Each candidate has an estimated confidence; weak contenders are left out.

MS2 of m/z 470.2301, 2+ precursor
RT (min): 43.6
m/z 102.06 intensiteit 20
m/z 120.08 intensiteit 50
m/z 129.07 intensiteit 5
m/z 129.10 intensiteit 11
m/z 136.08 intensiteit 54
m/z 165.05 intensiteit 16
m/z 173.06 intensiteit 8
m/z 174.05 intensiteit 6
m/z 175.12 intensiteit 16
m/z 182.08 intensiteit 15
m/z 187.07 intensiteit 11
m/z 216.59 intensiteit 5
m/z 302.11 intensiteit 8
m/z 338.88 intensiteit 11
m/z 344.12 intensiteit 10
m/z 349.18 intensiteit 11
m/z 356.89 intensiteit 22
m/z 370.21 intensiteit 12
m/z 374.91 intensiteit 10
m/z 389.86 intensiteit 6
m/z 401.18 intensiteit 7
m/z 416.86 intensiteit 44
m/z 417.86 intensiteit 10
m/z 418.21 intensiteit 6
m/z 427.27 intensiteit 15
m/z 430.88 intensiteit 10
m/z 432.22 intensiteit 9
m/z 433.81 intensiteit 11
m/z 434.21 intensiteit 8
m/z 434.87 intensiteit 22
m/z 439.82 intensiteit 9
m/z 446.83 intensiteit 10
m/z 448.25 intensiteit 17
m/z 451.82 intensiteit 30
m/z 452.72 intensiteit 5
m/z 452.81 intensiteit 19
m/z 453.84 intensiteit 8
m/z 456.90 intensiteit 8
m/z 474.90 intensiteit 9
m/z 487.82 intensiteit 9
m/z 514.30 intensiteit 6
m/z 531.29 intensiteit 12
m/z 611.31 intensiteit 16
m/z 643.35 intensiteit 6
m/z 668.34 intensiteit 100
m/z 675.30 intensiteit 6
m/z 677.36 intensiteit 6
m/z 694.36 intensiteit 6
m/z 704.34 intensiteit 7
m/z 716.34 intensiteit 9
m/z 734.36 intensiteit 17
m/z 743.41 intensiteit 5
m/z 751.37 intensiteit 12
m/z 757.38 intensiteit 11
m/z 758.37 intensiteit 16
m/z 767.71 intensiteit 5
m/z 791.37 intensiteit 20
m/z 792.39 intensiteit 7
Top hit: DGVGYVSSR
ID confidence: very strong, 99%
Calculated monoisotopic mass: 938.4458 Da | Precursor mass error: -0.1 ppm | Bond coverage: 6 of 8 | Neutral mass: 938.446 Da | Residues the ladder does not order: D1-G2
Assigned peaks:
imm Y: 136.08
b2: 173.06
y1: 175.12
y3: 349.18
y4: 448.25
y5: 611.31
y6: 668.34

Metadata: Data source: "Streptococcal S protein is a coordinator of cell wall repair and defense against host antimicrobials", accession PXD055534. The biological material was derived from Streptococcus pneumoniae D39. The proteins underwent trypsin digestion. Measurements were performed with Orbitrap Exploris 480 as the instrument.